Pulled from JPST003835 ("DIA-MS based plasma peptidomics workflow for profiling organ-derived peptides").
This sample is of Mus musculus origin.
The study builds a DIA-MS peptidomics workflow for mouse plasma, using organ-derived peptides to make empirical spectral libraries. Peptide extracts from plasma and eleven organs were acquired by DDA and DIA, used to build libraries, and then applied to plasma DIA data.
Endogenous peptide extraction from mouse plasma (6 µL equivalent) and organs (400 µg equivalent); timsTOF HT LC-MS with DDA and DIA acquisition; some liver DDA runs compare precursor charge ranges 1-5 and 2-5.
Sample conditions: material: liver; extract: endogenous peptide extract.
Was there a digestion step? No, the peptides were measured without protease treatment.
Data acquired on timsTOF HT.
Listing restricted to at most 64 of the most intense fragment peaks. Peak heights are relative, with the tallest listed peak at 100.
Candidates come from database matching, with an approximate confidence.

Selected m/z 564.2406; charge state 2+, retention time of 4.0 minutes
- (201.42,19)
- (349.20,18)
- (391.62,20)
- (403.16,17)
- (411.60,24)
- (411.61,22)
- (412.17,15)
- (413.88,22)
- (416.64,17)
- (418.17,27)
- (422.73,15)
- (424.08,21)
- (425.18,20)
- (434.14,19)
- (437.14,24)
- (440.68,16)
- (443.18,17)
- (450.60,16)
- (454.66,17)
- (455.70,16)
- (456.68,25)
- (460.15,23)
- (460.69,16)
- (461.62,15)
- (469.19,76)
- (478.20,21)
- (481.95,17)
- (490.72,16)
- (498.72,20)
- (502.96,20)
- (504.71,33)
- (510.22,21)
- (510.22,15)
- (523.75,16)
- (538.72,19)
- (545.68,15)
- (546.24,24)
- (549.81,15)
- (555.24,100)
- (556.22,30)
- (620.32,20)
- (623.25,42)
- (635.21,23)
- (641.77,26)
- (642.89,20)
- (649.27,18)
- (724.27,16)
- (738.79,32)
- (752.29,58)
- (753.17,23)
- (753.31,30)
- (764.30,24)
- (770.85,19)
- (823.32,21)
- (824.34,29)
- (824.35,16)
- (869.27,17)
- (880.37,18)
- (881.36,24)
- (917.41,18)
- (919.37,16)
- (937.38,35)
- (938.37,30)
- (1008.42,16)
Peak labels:
b8+: 623.25
b9+: 752.29
b10+: 823.32
b10++: 412.17
b11+: 880.37
b11++: 440.68
b12+: 937.38
b12++: 469.19
b13+: 1008.42
b13++: 504.71
b10-H2O++: 403.16
b12-H2O+: 919.37
p-H2O++: 555.24
Possible identities:
1. GGHGEAGGEAGGAT [0.90]
Molecular formula: C43H66N16O20
Mass error: +2.4 ppm
Explained intensity: 31%
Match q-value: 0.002
Protein: Mitochondrial import inner membrane translocase subunit Tim29 (Timm29, Q8BGX2)
Position in protein: 12-25
Taxon: Mus musculus
Neutral mass: 1126.467 Da